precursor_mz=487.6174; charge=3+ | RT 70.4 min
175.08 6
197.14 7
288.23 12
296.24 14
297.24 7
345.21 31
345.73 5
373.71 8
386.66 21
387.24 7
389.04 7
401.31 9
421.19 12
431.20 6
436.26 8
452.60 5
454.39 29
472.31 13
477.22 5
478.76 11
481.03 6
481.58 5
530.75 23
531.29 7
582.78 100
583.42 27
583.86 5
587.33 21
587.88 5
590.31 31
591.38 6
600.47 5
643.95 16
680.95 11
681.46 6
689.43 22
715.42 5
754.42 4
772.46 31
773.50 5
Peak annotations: 175.08 y1, 288.23 y2, 401.31 y3, 472.31 y4, 600.47 y5, 715.42 y6, 772.46 y7, 386.66 y7(2+), 436.26 y8(2+), 477.22 b2, 590.31 b3, 689.43 b4, 345.21 b4(2+), 373.71 b5(2+), 431.20 b6(2+), 530.75 b8(2+), 587.33 b9(2+), 643.95 b10(2+), 454.39 y4-H2O, 754.42 y7-H2O, 591.38 b3 iso1, 773.50 y7 iso1
Likeliest peptide: (tmtpro)-GDLVGDQALLR, 0.99
Mods: a TMTpro tag on the N-terminus | Chemical formula: C57[13C]7H110N16[15N]2O20 | Error: -1.1 ppm | Share of listed intensity explained: 56% | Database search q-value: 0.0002 | Protein match: DNA-directed RNA polymerase specialized sigma24 family protein (KY5_2215, A0A291Q6W4) | Residues: 310-320 | Species: Streptomyces formicae

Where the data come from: Species sampled: Streptomyces formicae. Experimental condition: material: whole-cell biomass; medium: SFM agar; time: 5 days growth. The digesting enzyme was trypsin. MS/MS on Orbitrap Eclipse, fragmentation by CID. Fragment masses are of low resolution, good to about 0.5 m/z.